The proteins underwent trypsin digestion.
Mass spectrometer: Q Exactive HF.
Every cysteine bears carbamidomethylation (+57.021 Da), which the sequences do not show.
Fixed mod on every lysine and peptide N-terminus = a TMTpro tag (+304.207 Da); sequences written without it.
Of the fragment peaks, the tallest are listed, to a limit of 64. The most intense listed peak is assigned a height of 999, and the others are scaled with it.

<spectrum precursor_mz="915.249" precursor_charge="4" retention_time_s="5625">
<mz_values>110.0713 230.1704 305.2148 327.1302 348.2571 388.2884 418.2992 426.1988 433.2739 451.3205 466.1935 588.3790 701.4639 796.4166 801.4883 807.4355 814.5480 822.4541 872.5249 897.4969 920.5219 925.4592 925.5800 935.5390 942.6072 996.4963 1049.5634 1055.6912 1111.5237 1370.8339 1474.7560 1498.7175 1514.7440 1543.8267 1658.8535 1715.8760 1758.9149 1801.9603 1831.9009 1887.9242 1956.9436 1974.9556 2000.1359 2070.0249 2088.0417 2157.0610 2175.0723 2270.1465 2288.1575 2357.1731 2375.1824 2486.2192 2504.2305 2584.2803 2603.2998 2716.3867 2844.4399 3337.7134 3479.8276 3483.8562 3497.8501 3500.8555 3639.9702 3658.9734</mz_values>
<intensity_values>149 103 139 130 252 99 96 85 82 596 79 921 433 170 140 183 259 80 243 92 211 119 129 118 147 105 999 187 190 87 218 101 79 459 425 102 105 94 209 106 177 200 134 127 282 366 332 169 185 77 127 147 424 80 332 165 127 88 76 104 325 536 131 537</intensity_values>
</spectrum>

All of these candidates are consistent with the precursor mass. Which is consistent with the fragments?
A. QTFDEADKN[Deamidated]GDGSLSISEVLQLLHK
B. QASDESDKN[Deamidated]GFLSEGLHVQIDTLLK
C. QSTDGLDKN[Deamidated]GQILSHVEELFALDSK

Answer: A (QTFDEADKN[Deamidated]GDGSLSISEVLQLLHK). Matched b and y ion counts: 26 for A, 6 for B and 2 for C.

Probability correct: 0.98
Fragment matches: y1 (451.3205); y2 (588.3790); y3 (701.4639); y4 (814.5480); y5 (942.6072); y6 (1055.6912); y9 (1370.8339); y16 (2000.1359); b1 (433.2739); b4 (796.4166); b5 (925.4592); b6 (996.4963); b7 (1111.5237); b8 (1543.8267); b9 (1658.8535); b10 (1715.8760); b12 (1887.9242); b13 (1974.9556); b14 (2088.0417); b15 (2175.0723); b16 (2288.1575); b17 (2375.1824); b18 (2504.2305); b19 (2603.2998); b20 (2716.3867); b21 (2844.4399); y5-NH3 (925.5800); y17-NH3++ (1049.5634); b13-H2O (1956.9436); b14-H2O (2070.0249); b15-H2O (2157.0610); b16-H2O (2270.1465); b17-H2O (2357.1731); b18-H2O (2486.2192); imm H (110.0713); intact tag (305.2148)